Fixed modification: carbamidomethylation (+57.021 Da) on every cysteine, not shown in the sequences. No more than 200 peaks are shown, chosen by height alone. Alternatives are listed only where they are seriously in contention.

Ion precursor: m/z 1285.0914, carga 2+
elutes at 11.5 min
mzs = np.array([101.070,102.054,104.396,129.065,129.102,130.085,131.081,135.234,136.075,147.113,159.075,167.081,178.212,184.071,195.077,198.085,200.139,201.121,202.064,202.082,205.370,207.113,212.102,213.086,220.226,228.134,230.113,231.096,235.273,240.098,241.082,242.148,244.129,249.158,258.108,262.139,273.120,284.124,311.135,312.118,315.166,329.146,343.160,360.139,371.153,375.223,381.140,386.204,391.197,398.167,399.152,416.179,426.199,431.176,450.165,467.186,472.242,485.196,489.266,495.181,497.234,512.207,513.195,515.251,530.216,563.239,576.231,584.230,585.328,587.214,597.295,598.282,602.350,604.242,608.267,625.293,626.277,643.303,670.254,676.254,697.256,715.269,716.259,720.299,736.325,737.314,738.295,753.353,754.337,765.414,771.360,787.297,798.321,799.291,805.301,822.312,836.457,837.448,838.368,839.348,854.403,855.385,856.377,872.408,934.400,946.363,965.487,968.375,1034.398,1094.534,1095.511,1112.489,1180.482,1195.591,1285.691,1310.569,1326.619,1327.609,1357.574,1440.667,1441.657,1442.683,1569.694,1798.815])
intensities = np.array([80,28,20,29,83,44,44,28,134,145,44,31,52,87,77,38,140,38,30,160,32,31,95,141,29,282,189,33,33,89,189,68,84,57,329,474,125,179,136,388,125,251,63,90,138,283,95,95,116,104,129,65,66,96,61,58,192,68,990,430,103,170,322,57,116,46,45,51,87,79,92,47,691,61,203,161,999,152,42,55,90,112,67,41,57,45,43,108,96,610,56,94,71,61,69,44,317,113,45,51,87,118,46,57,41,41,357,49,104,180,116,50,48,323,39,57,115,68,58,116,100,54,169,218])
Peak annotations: y(1) +K 147.113; y(2) +D 262.139; y(3) +L 375.223; y(4) +N 489.266; y(5) +I 602.350; y(6) +Y 765.414; y(7) +A 836.457; y(8) +E 965.487; y(9) +E 1094.534; y(10) +T 1195.591; y(11) +M 1326.619; y(12) +N 1440.667; y(13) +E 1569.694; y(15) +TQ 1798.815; b(2) +QE 258.108; b(3) +A 329.146; b(4) +S 416.179; b(5) +N 530.216; b(6) +L 643.303; b(7) +Q 771.360; b(8) +T 872.408; y(1)-H2O 129.102; y(1)-NH3 130.085; y(2)-H2O 244.129; y(4)-NH3 472.242; y(5)-NH3 585.328; b(2)-H2O 240.098; b(2)-NH3 241.082; b(3)-H2O 311.135; b(3)-NH3 312.118; b(4)-H2O 398.167; b(4)-NH3 399.152; b(5)-H2O 512.207; b(5)-NH3 513.195; b(6)-H2O 625.293; b(6)-NH3 626.277; b(7)-H2O 753.353; b(7)-NH3 754.337; b(8)-H2O 854.403; b(8)-NH3 855.385; b(10)-NH3 1112.489; b(12)-NH3 1357.574; a(1) 101.070; a(2) 230.113; internal-AS-CO 131.081; internal-AS 159.075; internal-SN-H2O 184.071; internal-NL-CO 200.139; internal-SN 202.082; internal-TE-H2O 213.086; internal-NL 228.134; internal-TE 231.096; internal-LQ 242.148; internal-ASN 273.120; internal-SNL 315.166; internal-NLD 343.160; internal-TEE 360.139; internal-ASNL 386.204; internal-YIN 391.197; internal-TEEA 431.176; imm. E 102.054; imm. Y 136.075
Leading candidate: QEASNLQTQENMTEEAYINLDK
Confidence: confident
Modifications: none; Formula: C106H169N29O43S; Monoisotopic mass: 2568.1650 Da; Intensity explained: 73%; Bond coverage: 20 of 21; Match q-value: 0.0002; Measured neutral mass: 2568.168 Da

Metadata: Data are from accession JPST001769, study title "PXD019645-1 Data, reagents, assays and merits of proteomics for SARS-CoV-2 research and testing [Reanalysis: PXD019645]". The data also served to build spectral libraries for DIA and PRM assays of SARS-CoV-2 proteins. Enzyme: trypsin. The instrument used was Orbitrap Fusion Lumos.